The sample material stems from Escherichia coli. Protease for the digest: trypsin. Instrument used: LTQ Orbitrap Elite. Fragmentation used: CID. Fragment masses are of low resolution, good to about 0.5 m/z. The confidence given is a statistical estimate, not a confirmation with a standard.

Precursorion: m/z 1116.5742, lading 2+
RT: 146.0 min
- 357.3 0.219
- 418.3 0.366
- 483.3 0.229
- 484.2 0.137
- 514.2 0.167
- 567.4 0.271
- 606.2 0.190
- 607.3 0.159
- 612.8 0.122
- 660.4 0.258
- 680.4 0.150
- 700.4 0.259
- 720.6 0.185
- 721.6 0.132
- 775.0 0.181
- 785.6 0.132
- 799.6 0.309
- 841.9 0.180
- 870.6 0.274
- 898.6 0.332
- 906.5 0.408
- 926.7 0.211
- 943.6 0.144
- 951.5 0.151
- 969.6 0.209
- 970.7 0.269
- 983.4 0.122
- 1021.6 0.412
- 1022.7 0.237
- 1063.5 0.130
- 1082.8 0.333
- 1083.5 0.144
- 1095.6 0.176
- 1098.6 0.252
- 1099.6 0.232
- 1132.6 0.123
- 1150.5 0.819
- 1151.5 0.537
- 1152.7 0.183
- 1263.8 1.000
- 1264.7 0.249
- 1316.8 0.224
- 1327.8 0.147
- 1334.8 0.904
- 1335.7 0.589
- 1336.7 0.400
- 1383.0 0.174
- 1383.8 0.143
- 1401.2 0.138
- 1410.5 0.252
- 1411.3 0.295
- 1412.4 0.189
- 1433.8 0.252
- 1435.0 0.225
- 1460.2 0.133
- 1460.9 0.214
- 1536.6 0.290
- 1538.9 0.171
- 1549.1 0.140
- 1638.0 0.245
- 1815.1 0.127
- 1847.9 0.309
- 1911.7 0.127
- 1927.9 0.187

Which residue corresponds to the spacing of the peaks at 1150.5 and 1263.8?
It works out to 113.3, which fits leucine or isoleucine (L/I) (residue mass 113.1).

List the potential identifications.
LGVDPLTCVALEDSVNGMIASK
Conf.: very strong

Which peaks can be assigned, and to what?
mz,ion
1263.8,y12
1334.8,y13
1150.5,y11
1335.7,y13 M+1
1151.5,y11 M+1
1021.6,y10
906.5,y9
418.3,y4
1082.8,b11
898.6,b9
1847.9,y18
799.6,b8
1536.6,y15
870.6,a9
567.4,a6
1433.8,y14
1264.7,y12 M+1
1638.0,y16
1022.7,y10 M+1
1316.8,y13-H2O
357.3,a4
969.6,b10
606.2,y6
1927.9,b19
720.6,y7
951.5,b10-H2O
1815.1,b18
1132.6,y11-H2O

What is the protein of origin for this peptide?
Hexitol phosphatase B (hxpB, Q7ADF8), residues 161 to 182.

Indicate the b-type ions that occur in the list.
b8, b9, b10, b11, b18 and b19.